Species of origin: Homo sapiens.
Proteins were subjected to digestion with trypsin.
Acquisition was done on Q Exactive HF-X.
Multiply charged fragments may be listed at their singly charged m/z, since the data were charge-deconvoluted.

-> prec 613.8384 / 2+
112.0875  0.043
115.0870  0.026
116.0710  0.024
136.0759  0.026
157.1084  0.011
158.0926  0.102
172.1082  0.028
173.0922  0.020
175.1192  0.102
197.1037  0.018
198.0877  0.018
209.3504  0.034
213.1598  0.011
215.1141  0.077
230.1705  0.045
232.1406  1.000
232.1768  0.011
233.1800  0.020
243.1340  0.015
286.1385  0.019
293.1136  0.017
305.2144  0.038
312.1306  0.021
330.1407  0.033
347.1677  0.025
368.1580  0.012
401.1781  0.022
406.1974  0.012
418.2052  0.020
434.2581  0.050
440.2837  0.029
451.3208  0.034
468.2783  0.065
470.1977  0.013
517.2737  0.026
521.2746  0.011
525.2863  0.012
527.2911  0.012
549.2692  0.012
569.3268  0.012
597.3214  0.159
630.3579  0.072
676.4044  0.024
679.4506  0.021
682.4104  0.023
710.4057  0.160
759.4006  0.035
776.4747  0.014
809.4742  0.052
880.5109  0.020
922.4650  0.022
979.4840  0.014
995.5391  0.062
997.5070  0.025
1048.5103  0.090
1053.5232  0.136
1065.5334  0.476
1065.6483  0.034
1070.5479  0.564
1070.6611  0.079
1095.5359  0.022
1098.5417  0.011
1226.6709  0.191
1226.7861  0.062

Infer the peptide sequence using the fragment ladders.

From precursor m/z 613.8384 and charge 2+, the neutral mass comes to 1225.662 Da.

y fragments, read from the C-terminus, starting with one water and one proton (19.018):
y1 175.1192: +156.1014 = R
y2 232.1406: +57.0214 = G
y3 347.1677: +115.0271 = D
y4 418.2052: +71.0375 = A
y5 517.2737: +99.0685 = V
y6 630.3579: +113.0842 = L/I
y7 759.4006: +129.0427 = E
MH+ - last y ion: 467.27 = Y with the terminal +304.21

The b ladder begins at 1.007 (a proton) and is read from the N-terminus:
b1 468.2783: +467.2710 = Y with the terminal +304.21
b2 597.3214: +129.0431 = E
b3 710.4057: +113.0843 = L/I
b4 809.4742: +99.0685 = V
b5 880.5109: +71.0367 = A
b6 995.5391: +115.0282 = D
Whole peptide (MH+, less water) minus the last b ion: 213.12 = perhaps G + R, or N + V (order unknown)

The matched peptide reads (+304.21)-YEIVADGR and has a calculated mass of 1225.663 Da. Caveat: nothing in these steps tells L from I.

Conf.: high
Ions assigned: 112.0875 = immonium R-NH3, 136.0759 = immonium Y, 157.1084 = y1-H2O+, 158.0926 = y1-NH3+, 175.1192 = y1+, 213.1598 = int IV, 215.1141 = y2-NH3+, 232.1406 = y2+, 243.1340 = int EI, 286.1385 = int VAD, 305.2144 = intact tag, 330.1407 = y3-NH3+, 347.1677 = y3+, 401.1781 = y4-NH3+, 418.2052 = y4+, 440.2837 = a1+, 468.2783 = b1+, 517.2737 = y5+, 569.3268 = a2+, 597.3214 = b2+, 630.3579 = y6+, 682.4104 = a3+, 710.4057 = b3+, 759.4006 = y7+, 809.4742 = b4+, 880.5109 = b5+, 995.5391 = b6+, 1226.6709 = precursor+